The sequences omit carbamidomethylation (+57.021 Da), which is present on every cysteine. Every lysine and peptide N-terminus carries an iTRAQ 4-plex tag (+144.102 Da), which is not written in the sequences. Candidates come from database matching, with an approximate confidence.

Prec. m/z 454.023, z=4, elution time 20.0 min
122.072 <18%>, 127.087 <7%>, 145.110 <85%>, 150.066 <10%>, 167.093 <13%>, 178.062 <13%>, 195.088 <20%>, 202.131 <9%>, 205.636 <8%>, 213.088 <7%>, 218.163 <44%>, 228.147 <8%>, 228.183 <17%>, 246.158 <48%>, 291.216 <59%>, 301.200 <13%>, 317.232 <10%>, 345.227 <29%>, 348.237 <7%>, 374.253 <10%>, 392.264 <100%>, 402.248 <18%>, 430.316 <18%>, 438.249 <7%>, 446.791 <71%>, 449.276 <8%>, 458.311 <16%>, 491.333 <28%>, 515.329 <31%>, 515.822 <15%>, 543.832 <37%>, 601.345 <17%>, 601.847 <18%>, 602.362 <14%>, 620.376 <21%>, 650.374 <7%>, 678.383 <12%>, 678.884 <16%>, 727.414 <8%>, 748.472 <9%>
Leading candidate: TVIGPDGHKEVTK
Certainty: 90%
Elemental formula: C72[13C]9H137N20[15N]3O23
Monoisotopic mass: 1812.0471 Da
Backbone bonds with an ion: 11 of 12
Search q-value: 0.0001
Protein match: Fibrinogen alpha chain (FGA, P02671)
Position in protein: 468-480
Neutral mass: 1812.063 Da
Matched peaks:
  392.264 y2
  145.110 whole tag
  446.791 y5(2+)
  291.216 y1
  246.158 b1
  218.163 a1
  543.832 y7(2+)
  515.329 b4
  345.227 b2
  491.333 y3
  620.376 y4
  195.088 GH internal
  402.248 KE internal
  601.847 y8(2+) 13C
  430.316 a3
  601.345 y8(2+)
  678.884 y10(2+) 13C
  458.311 b3
  602.362 y4-H2O
  167.093 GH-CO internal
  678.383 y10(2+)
  374.253 y2-H2O
  317.232 a2
  727.414 b6
  213.088 PD internal

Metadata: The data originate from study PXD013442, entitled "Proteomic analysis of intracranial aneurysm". The sample under study is from Homo sapiens. The protease used was trypsin. Note that the data were acquired on LTQ Orbitrap with HCD fragmentation.